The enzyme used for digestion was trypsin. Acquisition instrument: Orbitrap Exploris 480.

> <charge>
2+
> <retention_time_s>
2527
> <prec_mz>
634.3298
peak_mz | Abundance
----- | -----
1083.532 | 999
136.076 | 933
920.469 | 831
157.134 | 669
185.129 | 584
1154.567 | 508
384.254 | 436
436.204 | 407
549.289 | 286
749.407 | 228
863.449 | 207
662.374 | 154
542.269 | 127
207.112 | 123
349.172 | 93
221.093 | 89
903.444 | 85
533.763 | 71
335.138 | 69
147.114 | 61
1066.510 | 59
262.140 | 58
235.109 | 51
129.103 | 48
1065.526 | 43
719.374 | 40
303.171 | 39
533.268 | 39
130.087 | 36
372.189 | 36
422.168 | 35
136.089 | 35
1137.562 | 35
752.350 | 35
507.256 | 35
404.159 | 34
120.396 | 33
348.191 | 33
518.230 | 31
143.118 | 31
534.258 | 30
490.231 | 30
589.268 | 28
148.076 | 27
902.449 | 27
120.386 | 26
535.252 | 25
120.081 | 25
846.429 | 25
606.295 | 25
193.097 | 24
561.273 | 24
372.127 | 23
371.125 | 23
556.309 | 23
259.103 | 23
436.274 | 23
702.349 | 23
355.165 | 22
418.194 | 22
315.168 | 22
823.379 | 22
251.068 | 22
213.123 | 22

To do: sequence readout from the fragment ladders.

Precursor m/z = 634.3298, charge = 2+, neutral mass = 1266.645 Da.

y series read C-terminus first; origin at water plus a proton (19.018):
y1 147.114: +128.096 = K
y2 262.140: +115.026 = D
y3 349.172: +87.032 = S
y4 436.204: +87.032 = S
y5 549.289: +113.085 = L/I
y6 662.374: +113.085 = L/I
y7 749.407: +87.033 = S
y8 863.449: +114.042 = N
y9 920.469: +57.020 = G
y10 1083.532: +163.063 = Y
y11 1154.567: +71.035 = A
Subtract the last y ion from the whole peptide (MH+): 113.09 = L/I

b ladder, starting at 1.007 for a proton, read from the N-terminus:
b2 185.129: +184.122 = a gap that could be A + L/I
b3 348.191: +163.062 = Y
b ion 606.295: +258.104 = possibly E + E
b ion 719.374: +113.079 = L/I

It matches IAYGNSLISSDK, which is 1266.646 Da by calculation. The mass differences alone cannot distinguish L from I.

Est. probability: 0.99
Matched peaks: 129.103 y1-H2O | 130.087 y1-NH3 | 136.076 imm Y | 147.114 y1 | 157.134 a2 | 185.129 b2 | 193.097 int YG-CO | 207.112 int AY-CO | 221.093 int YG | 235.109 int AY | 259.103 int GNS | 262.140 y2 | 315.168 int NSL | 335.138 int YGN | 348.191 b3 | 349.172 y3 | 372.189 int GNSL | 418.194 y4-H2O | 422.168 int YGNS | 436.204 y4 | 533.268 y10-H2O^2 | 533.763 y10-NH3^2 | 542.269 y10^2 | 549.289 y5 | 589.268 b6-NH3 | 606.295 b6 | 662.374 y6 | 702.349 b7-NH3 | 719.374 b7 | 749.407 y7 | 846.429 y8-NH3 | 863.449 y8 | 903.444 y9-NH3 | 920.469 y9 | 1065.526 y10-H2O | 1066.510 y10-NH3 | 1083.532 y10 | 1154.567 y11